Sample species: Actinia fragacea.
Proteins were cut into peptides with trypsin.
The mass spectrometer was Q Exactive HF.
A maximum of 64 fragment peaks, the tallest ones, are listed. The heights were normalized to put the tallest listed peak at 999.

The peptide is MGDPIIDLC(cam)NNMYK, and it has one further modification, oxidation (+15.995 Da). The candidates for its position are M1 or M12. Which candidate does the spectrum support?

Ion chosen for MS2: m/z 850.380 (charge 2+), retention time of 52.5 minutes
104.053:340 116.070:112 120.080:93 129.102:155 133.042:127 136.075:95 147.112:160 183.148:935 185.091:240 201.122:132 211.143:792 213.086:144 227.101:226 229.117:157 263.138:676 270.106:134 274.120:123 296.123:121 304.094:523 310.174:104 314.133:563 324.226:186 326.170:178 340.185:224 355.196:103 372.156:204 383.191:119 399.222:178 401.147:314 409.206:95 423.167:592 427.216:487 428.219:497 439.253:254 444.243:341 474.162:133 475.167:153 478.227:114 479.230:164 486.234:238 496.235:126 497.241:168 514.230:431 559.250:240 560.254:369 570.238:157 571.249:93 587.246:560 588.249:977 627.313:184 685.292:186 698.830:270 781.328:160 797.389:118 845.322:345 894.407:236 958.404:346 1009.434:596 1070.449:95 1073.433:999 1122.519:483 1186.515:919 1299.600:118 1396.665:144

The evidence from b3 at 304.094, y8 at 1073.433 and y9 at 1186.515 fits M12 and not M1. Site = M12; peptide = MGDPIIDLC(cam)NNM(ox)YK.

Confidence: 99%
Annotation:
104.05,immonium M
129.10,y1-H2O
133.04,immonium C(cam)
136.08,immonium Y
147.11,y1
270.11,int. GDP
304.09,b3
310.17,y2
324.23,int. PII
326.17,int. DPI
383.19,int. GDPI
401.15,b4
439.25,int. DPII
486.23,a5
514.23,b5
571.25,y4
627.31,b6
685.29,y5
698.83,y11^2
781.33,y6-CH4SO
845.32,y6
894.41,y7-CH4SO
958.40,y7
1009.43,y8-CH4SO
1073.43,y8
1122.52,y9-CH4SO
1186.52,y9
1299.60,y10